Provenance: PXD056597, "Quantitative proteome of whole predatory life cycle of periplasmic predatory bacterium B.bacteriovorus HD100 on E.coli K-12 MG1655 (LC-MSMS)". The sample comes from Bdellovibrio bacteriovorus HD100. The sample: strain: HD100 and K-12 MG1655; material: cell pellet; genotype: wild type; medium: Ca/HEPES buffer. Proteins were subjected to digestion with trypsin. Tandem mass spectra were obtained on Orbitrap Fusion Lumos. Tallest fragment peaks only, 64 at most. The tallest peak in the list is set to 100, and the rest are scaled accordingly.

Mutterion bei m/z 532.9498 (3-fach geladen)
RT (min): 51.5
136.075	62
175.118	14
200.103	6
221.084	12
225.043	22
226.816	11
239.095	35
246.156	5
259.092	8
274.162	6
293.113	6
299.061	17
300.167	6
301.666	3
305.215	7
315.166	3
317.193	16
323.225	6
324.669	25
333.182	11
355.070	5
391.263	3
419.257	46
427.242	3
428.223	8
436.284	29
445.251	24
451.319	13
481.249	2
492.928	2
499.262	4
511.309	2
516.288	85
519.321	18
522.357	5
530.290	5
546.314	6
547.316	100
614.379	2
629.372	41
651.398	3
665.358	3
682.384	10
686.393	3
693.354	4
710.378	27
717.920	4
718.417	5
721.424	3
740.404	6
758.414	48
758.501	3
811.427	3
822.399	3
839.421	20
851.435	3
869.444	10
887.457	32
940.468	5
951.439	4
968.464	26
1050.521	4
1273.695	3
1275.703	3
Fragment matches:
175.118  y1 +R
246.156  y2 +A
317.193  y3 +A
445.251  y4 +Q
516.288  y5 +A
629.372  y6 +I
758.414  y7 +E
887.457  y8 +E
1050.521  y9 +Y
419.257  b1 +[+304.2071]-N
547.316  b2 +Q
710.378  b3 +Y
839.421  b4 +E
968.464  b5 +E
300.167  y3-NH3
427.242  y4-H2O
428.223  y4-NH3
499.262  y5-NH3
740.404  y7-H2O
869.444  y8-H2O
530.290  b2-NH3
693.354  b3-NH3
822.399  b4-NH3
951.439  b5-NH3
391.263  a1
519.321  a2
682.384  a3
811.427  a4
940.468  a5
200.103  int(AQ)
259.092  int(EE)
293.113  int(YE)
136.075  Imm-Y
305.215  tag ion
Proposed sequence: [+304.2071]-NQYEEIAQAAR (prob. 0.99)
PTMs: a TMTpro tag on the N-terminus
Molecular formula: C62[13C]7H110N18[15N]2O23
Intensity explained: 73%
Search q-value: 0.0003
Source protein: fructose-bisphosphate aldolase (fba, Q6MKP8)
Protein positions: 147-157
Taxon: Bdellovibrio bacteriovorus
Precursor neutral mass: 1595.828 Da
Order not fixed by the main ion series: none